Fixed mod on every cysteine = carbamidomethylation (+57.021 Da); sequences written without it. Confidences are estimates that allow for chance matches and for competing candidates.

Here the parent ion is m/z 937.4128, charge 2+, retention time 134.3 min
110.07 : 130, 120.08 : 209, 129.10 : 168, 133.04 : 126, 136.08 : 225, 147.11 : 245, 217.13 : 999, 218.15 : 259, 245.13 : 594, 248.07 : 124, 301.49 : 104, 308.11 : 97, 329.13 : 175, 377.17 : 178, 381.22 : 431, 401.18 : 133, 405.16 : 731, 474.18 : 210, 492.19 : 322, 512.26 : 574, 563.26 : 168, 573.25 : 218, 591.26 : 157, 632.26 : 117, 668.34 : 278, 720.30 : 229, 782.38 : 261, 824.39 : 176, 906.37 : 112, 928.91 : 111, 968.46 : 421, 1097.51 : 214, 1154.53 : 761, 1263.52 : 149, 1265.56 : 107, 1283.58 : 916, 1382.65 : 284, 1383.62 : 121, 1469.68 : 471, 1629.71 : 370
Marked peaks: [(120.08, "Imm-F"), (129.10, "y1-H2O"), (133.04, "Imm-C(cam)"), (136.08, "Imm-Y"), (147.11, "y1"), (217.13, "a2"), (218.15, "y2"), (245.13, "b2"), (248.07, "int(CS)"), (308.11, "int(FC)"), (377.17, "a3"), (381.22, "y3"), (405.16, "b3"), (474.18, "b4-H2O"), (492.19, "b4"), (512.26, "y4"), (573.25, "b5-H2O"), (591.26, "b5"), (668.34, "y6"), (720.30, "b6"), (782.38, "y7"), (906.37, "b8"), (928.91, "precursor-NH3²⁺"), (968.46, "y8"), (1097.51, "y9"), (1154.53, "y10"), (1263.52, "b11"), (1265.56, "y11-H2O"), (1283.58, "y11"), (1382.65, "y12"), (1469.68, "y13"), (1629.71, "y14")]
Candidates: {"PFCSVEGEWNGVMYAK": "99%"}
Modified residues: only the fixed ones
Bond coverage: 14 of 15
Source protein: Oxysterol-binding protein (OSBPL9, A0A8V1AEH2)
Neutral mass: 1872.811 Da
Order taken from the database: P1-F2

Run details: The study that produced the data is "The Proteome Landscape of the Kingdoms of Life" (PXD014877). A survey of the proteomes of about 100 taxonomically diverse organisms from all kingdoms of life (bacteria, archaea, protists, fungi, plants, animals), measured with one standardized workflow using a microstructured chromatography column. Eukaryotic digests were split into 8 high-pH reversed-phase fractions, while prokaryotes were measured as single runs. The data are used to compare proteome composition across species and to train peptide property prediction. The sample: organism: Gallus gallus; fraction: high-pH fraction 7. Peptides were generated by digestion with trypsin. Instrument: Q Exactive, HCD.